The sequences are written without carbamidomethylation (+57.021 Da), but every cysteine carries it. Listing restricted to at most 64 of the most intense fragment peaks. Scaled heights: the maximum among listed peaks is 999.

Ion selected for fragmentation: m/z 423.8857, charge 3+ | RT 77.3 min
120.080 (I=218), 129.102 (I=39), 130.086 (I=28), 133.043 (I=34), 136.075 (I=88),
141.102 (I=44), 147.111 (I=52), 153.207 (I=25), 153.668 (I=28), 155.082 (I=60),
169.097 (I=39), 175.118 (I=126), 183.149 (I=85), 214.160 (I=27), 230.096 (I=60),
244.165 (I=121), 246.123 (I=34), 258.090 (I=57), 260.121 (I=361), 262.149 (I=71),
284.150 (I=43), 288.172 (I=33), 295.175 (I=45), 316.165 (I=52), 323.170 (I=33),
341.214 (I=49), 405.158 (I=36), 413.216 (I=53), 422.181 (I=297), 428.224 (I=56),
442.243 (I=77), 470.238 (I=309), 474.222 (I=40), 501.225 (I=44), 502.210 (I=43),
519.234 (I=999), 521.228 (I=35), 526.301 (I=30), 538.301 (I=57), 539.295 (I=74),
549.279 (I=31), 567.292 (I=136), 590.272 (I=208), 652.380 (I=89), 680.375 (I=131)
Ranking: {"GPS(-h2o)VFPLAPCSR": "high"}
Precursor mass error: +1.3 ppm | Share of listed intensity explained: 81% | Backbone bonds with an ion: 9 of 11 | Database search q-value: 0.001
Ions assigned:
120.080 (I=218) = F immonium, 129.102 (I=39) = unknown, 130.086 (I=28) = unknown, 133.043 (I=34) = C(cam) immonium, 136.075 (I=88) = unknown,
141.102 (I=44) = int(S(-h2o)V-CO), 147.111 (I=52) = unknown, 153.207 (I=25) = unknown, 153.668 (I=28) = unknown, 155.082 (I=60) = b2,
169.097 (I=39) = int(S(-h2o)V), 175.118 (I=126) = y1, 183.149 (I=85) = unknown, 214.160 (I=27) = unknown, 230.096 (I=60) = int(PC-CO),
244.165 (I=121) = unknown, 246.123 (I=34) = unknown, 258.090 (I=57) = int(PC), 260.121 (I=361) = y4^2+, 262.149 (I=71) = y2,
284.150 (I=43) = unknown, 288.172 (I=33) = unknown, 295.175 (I=45) = a4, 316.165 (I=52) = int(S(-h2o)VF), 323.170 (I=33) = b4,
341.214 (I=49) = unknown, 405.158 (I=36) = y3-NH3, 413.216 (I=53) = int(PS(-h2o)VF), 422.181 (I=297) = y3, 428.224 (I=56) = unknown,
442.243 (I=77) = a5, 470.238 (I=309) = b5, 474.222 (I=40) = unknown, 501.225 (I=44) = y4-H2O, 502.210 (I=43) = y4-NH3,
519.234 (I=999) = y4, 521.228 (I=35) = unknown, 526.301 (I=30) = unknown, 538.301 (I=57) = unknown, 539.295 (I=74) = a6,
549.279 (I=31) = b6-H2O, 567.292 (I=136) = b6, 590.272 (I=208) = y5, 652.380 (I=89) = a7, 680.375 (I=131) = b7

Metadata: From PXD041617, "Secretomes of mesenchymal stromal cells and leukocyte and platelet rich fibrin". The sample was taken from Homo sapiens. Conditions of this sample: material: L-PRF conditioned medium; extract: conditioned medium, 3 kDa ultrafiltration. Peptides were generated by digestion with trypsin. Instrument used: LTQ Orbitrap Elite. Fragmentation used: HCD.